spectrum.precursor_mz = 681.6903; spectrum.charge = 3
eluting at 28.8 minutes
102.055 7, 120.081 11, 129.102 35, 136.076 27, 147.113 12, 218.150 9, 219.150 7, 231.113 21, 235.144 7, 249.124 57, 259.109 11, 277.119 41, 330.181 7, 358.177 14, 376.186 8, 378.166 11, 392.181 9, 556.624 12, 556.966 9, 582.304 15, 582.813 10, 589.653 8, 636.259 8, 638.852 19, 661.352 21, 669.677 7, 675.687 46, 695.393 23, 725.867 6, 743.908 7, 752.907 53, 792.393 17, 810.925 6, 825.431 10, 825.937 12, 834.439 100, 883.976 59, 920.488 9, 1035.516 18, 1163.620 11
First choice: EFVYDILKDKMGEEKAK
Confidence: confident, 99%
PTMs: none; Molecular formula: C92H147N21O29S; Precursor error: +4.7 ppm; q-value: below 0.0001; Protein match: ClpP class serine protease (MMP0023, Q6M194); Species: Methanococcus maripaludis; Residues the ladder does not order: E1-F2, G12-K15
Annotation: {"y1": 147.11, "y2": 218.15, "y6": 661.35, "y7": 792.39, "y8": 920.49, "y9": 1035.52, "y10": 1163.62, "y10++": 582.30, "y11++": 638.85, "y12++": 695.39, "y13++": 752.91, "y14++": 834.44, "y14+++": 556.62, "y15++": 883.98, "y15+++": 589.65, "b2": 277.12, "b3": 376.19, "y1-H2O": 129.10, "y13-H2O++": 743.91, "y14-H2O++": 825.43, "b2-H2O": 259.11, "b3-H2O": 358.18, "a1": 102.06, "a2": 249.12, "prec-H2O+++": 675.69, "int VYD": 378.17, "int YDI": 392.18, "immonium F": 120.08, "immonium Y": 136.08, "y14-H2O++ M+1": 825.94}

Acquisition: Species listed for the study: Nitratidesulfovibrio vulgaris str. Hildenborough and Methanococcus maripaludis S2. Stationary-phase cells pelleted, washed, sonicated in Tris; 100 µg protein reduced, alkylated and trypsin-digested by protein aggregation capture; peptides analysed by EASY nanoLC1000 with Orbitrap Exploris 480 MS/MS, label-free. Conditions of this sample: treatment: monoculture; material: whole cells; medium: CCMA medium, anaerobic, 37 °C; time: stationary phase. Proteolysis was carried out with trypsin. Fragmentation by HCD; spectra measured on Orbitrap Exploris 480.